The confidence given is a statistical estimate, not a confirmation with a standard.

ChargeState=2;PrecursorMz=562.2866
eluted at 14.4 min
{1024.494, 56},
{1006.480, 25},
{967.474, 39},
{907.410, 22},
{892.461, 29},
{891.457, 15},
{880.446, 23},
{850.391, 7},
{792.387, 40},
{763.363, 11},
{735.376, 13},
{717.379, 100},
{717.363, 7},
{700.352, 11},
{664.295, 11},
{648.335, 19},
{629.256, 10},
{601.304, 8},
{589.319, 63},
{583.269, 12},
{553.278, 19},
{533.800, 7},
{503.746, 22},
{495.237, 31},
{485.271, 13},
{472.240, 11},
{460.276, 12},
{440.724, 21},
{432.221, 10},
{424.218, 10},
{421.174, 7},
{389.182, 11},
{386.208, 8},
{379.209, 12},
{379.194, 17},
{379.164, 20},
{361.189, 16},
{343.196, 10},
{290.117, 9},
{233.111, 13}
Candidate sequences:
* VGSYQEKVDV | 99%
PTMs: none | Calculated monoisotopic mass: 1122.5557 Da | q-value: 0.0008 | From protein: Scavenger receptor cysteine-rich domain-containing protein DMBT1 (Dmbt1, Q60997) | Taxon: Mus musculus | Measured neutral mass: 1122.559 Da | Order not fixed by the main ion series: none
Assignments: {"y2": 233.111, "int(KVD)": 343.196, "int(SYQ)": 379.164, "b4-H2O": 389.182, "int(YQE)": 421.174, "y7²⁺": 440.724, "y4": 460.276, "int(EKVD)": 472.240, "int(QEKV)": 485.271, "b9-NH3²⁺": 495.237, "b9²⁺": 503.746, "precursor-H2O²⁺": 553.278, "y5": 589.319, "b6": 664.295, "y6-NH3": 700.352, "y6": 717.379, "b7": 792.387, "y7": 880.446, "b8": 891.457, "y8": 967.474, "b9": 1006.480, "y9": 1024.494}

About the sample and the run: The sample material stems from Mus musculus. Recorded for this sample: material: pancreas; extract: endogenous peptide extract. No protease was added before measurement. Instrument used: timsTOF HT.